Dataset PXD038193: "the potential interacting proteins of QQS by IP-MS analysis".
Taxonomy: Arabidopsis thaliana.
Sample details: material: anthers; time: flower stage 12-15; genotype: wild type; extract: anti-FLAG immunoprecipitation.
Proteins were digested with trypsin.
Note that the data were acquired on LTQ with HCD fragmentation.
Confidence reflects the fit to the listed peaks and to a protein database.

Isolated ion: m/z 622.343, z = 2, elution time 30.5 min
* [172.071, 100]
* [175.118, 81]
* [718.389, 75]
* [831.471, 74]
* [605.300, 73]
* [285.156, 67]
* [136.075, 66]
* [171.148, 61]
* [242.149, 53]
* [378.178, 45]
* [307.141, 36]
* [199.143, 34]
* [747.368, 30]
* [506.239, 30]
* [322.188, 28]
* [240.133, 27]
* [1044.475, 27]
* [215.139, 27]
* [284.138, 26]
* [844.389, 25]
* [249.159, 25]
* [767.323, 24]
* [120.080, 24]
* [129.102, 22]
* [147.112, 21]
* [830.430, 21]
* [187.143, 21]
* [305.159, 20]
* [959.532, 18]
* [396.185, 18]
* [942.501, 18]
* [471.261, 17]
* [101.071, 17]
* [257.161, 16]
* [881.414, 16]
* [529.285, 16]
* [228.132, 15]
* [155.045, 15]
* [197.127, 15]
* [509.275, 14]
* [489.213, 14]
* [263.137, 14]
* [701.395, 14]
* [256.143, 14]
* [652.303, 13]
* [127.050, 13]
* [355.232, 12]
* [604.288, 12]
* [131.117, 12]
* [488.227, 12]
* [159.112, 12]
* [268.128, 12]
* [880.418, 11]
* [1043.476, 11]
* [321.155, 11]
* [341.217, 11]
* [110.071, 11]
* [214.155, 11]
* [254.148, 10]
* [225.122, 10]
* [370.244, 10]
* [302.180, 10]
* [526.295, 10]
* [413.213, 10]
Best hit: GNLQIIVQAC[Carbamidomethyl]K (confidence 0.99)
Mods: carbamidomethylation on C10
Monoisotopic mass: 1242.6754 Da
Intensity explained: 50%
Bond coverage: 9 of 10
Observed mass: 1242.671 Da
Order taken from the database: G1-N2
Ion assignments: 101.071 = Imm-Q | 129.102 = y1-H2O | 147.112 = y1 | 155.045 = b2-NH3 | 172.071 = b2 | 214.155 = internal LQ-CO | 228.132 = internal NL | 242.149 = internal LQ | 257.161 = a3 | 268.128 = b3-NH3 | 285.156 = b3 | 307.141 = y2 | 341.217 = internal IVQ | 355.232 = internal LQI | 378.178 = y3 | 396.185 = b4-NH3 | 413.213 = b4 | 488.227 = y4-H2O | 489.213 = y4-NH3 | 506.239 = y4 | 509.275 = b5-NH3 | 526.295 = b5 | 605.300 = y5 | 718.389 = y6 | 831.471 = y7 | 942.501 = y8-NH3 | 959.532 = y8
Likely co-fragmented peptide: VVYIDQSDFR, charge 2, m/z 621.31; its peaks: 175.118 = y1 | 199.143 = b2 | 322.188 = y2 | 652.303 = y5 | 767.323 = y6 | 880.418 = y7 | 1043.476 = y8